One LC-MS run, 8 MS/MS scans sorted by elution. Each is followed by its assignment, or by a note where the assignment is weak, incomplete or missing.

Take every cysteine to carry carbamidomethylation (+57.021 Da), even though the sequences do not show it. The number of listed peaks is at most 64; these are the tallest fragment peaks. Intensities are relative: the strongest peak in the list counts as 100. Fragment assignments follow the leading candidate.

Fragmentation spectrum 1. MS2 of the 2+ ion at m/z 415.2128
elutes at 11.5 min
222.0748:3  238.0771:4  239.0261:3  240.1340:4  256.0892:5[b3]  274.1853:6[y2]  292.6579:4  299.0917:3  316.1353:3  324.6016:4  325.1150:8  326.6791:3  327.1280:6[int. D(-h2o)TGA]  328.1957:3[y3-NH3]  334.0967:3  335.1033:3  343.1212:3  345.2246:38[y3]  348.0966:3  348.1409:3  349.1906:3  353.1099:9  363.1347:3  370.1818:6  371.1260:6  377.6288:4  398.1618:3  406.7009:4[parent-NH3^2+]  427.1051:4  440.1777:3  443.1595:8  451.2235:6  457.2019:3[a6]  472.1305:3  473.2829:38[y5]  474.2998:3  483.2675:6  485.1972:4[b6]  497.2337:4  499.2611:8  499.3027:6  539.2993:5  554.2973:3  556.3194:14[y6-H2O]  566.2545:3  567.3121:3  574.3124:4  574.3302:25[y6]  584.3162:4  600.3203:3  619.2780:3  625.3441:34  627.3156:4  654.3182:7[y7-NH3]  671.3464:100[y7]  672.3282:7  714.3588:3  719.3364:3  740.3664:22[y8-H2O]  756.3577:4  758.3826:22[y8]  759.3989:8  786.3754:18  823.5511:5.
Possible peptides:
1. ASD(-h2o)TGAAVR (55%)
2. ASDT(-h2o)GAAVR (30%)

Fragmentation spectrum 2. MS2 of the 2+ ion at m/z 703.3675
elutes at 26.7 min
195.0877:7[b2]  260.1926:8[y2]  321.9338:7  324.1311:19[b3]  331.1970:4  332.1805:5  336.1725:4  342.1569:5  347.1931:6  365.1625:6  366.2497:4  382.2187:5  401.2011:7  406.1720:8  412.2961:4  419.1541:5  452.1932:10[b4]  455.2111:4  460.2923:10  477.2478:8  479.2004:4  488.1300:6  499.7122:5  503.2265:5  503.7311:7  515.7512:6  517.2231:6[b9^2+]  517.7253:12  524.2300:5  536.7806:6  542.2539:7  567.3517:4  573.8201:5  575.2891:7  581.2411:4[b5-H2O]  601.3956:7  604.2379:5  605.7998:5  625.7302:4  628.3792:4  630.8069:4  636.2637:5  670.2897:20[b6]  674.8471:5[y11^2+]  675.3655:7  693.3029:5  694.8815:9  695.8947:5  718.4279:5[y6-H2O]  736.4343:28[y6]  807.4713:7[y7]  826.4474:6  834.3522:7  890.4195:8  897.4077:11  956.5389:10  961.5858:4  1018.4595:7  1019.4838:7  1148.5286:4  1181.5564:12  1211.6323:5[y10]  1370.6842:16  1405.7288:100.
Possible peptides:
1. GHQ(deam)QFAPEHILK (95%)
Mass error: +3.9 ppm

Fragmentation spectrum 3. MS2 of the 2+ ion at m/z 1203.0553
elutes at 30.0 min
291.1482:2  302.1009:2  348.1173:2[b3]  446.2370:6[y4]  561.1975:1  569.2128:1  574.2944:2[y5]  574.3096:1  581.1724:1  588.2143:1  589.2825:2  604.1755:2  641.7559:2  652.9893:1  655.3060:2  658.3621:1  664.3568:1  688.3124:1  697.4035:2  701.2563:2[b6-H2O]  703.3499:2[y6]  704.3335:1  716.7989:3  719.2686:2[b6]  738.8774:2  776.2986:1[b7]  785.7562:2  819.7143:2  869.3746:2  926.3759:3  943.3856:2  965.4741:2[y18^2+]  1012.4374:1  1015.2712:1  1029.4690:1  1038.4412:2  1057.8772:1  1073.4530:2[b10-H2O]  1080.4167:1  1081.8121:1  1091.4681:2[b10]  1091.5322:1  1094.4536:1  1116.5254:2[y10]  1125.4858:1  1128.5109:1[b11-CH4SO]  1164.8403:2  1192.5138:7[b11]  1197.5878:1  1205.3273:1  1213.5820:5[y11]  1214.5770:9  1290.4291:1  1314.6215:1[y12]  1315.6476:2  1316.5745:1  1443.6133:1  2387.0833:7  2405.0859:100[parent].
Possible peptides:
1. AM(ox)EQQN(deam)GTTLTPDQAVEQGVDR (80%)
2. AM(ox)EQQ(deam)NGTTLTPDQAVEQGVDR (5%)

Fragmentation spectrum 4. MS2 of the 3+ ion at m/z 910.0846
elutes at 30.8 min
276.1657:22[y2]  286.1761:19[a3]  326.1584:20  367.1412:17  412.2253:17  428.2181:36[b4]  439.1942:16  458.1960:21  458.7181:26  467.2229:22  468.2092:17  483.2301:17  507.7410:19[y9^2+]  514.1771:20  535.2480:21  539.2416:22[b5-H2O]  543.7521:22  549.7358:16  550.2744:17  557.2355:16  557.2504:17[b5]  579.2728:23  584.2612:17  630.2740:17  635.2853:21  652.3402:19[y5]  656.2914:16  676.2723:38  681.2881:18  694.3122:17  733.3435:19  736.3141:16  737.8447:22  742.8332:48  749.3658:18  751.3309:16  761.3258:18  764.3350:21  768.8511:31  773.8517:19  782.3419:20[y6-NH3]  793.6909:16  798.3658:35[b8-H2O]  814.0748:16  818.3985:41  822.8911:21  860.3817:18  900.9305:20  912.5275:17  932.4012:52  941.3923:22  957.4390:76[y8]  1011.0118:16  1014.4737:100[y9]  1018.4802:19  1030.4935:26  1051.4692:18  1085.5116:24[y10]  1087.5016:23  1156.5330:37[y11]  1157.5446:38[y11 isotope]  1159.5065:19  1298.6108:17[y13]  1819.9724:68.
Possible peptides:
1. VDVNQ(deam)GTTDVDSPTAAAAGGTM(ox)NYVTR (45%)
2. VDVN(deam)QGTTDVDSPTAAAAGGTM(ox)NYVTR (35%)

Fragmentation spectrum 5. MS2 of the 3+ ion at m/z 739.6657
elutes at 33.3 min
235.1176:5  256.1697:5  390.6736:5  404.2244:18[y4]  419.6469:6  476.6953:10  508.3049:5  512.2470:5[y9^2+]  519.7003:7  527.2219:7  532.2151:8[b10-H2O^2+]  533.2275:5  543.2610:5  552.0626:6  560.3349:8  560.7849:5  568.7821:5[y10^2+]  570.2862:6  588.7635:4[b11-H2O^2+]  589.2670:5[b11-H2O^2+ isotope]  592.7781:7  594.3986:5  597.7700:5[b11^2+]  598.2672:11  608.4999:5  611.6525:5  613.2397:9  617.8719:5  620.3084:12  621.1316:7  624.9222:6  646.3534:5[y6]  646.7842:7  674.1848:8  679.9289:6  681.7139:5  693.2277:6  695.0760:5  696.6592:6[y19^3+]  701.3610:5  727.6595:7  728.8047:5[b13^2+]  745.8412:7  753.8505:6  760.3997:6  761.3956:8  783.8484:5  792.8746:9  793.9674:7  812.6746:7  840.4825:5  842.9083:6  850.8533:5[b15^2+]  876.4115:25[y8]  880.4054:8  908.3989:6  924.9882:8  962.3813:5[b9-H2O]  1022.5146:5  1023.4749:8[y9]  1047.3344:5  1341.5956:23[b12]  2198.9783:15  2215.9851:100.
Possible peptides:
1. EGDPHSHGYTLFDN(deam)EIAASR (85%)
Mass error: -0.8 ppm

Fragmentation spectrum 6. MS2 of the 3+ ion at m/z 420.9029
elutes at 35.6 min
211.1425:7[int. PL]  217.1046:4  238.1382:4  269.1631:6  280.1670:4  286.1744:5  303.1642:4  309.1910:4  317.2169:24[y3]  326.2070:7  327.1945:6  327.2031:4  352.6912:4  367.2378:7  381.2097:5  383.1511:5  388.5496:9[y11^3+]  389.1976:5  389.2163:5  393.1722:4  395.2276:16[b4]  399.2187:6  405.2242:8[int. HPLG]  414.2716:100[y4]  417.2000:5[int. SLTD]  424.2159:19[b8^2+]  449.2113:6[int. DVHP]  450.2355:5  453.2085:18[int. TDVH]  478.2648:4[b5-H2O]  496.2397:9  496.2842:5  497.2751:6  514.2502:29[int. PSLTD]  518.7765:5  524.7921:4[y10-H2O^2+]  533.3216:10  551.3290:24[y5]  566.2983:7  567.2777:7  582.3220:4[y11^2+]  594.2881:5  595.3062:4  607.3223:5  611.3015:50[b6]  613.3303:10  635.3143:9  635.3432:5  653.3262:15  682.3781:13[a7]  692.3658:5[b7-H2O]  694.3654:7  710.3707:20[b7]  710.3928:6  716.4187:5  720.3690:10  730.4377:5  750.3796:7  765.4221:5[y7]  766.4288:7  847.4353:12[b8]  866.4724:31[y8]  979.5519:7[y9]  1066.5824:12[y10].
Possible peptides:
1. PPSLTDVHPLGK (99%)
Mass error: -0.4 ppm

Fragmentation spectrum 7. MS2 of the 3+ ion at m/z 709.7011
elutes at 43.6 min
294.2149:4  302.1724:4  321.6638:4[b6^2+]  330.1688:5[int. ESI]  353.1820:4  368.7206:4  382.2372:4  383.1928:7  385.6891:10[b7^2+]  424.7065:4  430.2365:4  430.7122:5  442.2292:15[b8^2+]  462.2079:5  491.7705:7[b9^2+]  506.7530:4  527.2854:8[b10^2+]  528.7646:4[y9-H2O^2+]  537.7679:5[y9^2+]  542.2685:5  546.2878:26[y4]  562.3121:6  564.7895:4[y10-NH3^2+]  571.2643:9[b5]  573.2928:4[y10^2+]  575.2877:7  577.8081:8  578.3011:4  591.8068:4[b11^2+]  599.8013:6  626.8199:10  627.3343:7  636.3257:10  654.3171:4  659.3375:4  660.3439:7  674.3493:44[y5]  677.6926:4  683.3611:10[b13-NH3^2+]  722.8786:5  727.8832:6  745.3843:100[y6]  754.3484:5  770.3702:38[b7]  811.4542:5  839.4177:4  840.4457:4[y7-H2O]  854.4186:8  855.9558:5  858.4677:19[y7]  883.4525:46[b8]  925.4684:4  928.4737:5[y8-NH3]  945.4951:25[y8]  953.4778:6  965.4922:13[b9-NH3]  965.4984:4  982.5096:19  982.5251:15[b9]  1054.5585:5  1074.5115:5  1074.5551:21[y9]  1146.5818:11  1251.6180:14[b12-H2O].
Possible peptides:
1. KPETDAQLVAESIAQQ(deam)LER (95%)
Mass error: -1.9 ppm

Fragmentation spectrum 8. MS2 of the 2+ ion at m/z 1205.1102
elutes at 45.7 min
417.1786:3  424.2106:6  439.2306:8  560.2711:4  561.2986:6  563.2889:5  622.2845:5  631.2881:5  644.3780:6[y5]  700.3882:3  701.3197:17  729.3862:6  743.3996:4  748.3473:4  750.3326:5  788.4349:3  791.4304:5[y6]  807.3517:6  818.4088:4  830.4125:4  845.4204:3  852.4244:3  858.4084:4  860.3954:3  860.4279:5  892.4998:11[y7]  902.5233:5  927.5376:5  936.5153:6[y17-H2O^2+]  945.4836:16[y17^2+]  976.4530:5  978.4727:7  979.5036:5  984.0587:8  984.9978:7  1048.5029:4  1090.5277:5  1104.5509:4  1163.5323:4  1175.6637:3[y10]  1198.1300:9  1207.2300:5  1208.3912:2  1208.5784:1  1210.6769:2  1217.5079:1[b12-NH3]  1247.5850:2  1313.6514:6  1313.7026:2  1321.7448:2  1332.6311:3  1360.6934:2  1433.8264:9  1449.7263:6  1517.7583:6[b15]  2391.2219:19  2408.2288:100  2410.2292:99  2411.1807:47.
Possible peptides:
1. MMGLSQTQ(deam)VADALGITFQQIQK (30%)
2. MMGLSQTQVADALGITFQQIQK at M+1 (20%)
3. MMGLSQ(deam)TQVADALGITFQQIQK (10%)
4. AAQAVNYVGAGTVEFIADASEGLR (10%)

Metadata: Species: Caulobacter vibrioides NA1000. Recorded for this sample: strain: NA1000; material: whole cells. Enzymatic digestion was performed using trypsin. The measurements were made on timsTOF Pro.